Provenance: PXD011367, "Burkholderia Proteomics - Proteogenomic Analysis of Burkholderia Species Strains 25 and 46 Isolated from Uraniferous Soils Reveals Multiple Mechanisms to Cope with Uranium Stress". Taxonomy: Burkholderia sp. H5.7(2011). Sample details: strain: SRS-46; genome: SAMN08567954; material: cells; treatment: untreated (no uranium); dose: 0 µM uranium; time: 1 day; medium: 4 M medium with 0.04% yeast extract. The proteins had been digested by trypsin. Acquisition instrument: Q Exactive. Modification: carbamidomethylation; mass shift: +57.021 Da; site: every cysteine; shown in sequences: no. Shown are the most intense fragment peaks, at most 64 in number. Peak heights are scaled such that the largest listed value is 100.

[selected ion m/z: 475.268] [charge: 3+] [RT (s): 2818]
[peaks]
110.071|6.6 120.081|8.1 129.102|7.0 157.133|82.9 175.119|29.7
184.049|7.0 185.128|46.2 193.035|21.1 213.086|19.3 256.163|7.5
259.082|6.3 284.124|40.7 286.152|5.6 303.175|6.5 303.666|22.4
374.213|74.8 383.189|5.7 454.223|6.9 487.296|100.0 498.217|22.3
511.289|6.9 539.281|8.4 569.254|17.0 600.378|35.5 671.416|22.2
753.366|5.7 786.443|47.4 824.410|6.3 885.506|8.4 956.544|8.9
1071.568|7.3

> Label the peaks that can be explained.
175.119 (y1 +R); 303.175 (y2 +Q); 374.213 (y3 +A); 487.296 (y4 +L); 600.378 (y5 +L); 671.416 (y6 +A); 786.443 (y7 +D); 885.506 (y8 +V); 956.544 (y9 +A); 1071.568 (y10 +D); 185.128 (b2 +AI); 256.163 (b3 +A); 539.281 (b6 +PDA); 753.366 (b8 +VD); 824.410 (b9 +A); 286.152 (y2-NH3); 157.133 (a2); 213.086 (PD internal); 284.124 (APD internal); 383.189 (PDAV internal); 498.217 (PDAVD internal); 569.254 (PDAVDA internal)

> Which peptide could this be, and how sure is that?
AIAPDAVDALLAQR (confidence 0.99)